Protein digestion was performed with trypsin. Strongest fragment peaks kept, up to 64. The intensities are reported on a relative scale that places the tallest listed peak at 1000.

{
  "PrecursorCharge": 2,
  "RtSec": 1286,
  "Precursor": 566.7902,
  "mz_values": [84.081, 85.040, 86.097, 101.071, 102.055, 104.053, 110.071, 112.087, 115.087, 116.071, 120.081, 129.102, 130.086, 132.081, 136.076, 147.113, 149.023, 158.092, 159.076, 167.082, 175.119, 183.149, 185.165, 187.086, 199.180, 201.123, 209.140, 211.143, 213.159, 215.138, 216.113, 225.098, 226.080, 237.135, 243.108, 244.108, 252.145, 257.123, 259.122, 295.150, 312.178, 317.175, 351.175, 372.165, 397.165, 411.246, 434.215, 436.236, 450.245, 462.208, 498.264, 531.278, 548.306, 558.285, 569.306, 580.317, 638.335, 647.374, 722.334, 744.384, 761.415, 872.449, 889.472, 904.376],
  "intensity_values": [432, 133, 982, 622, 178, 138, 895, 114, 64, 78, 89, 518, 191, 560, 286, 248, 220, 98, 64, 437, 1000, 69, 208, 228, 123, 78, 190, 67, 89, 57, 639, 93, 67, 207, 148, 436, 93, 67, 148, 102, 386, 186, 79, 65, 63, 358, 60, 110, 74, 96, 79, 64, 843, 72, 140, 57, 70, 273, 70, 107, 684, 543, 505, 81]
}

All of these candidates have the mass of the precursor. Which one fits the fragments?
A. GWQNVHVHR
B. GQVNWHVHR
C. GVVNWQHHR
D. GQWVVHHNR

GWQNVHVHR, option A. Matches (b and y ions) = 10 for A, 5 for B, 2 for C and 3 for D.

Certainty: 99%
Annotation:
175.119 y1
312.178 y2
411.246 y3
548.306 y4
647.374 y5
761.415 y6
889.472 y7
244.108 b2
372.165 b3
722.334 b6
158.092 y1-NH3
295.150 y2-NH3
531.278 y4-NH3
744.384 y6-NH3
872.449 y7-NH3
216.113 a2
209.140 internal VH-CO
237.135 internal VH
243.108 internal QN
351.175 internal NVH
450.245 internal NVHV
101.071 imm. Q
110.071 imm. H
112.087 imm. R-NH3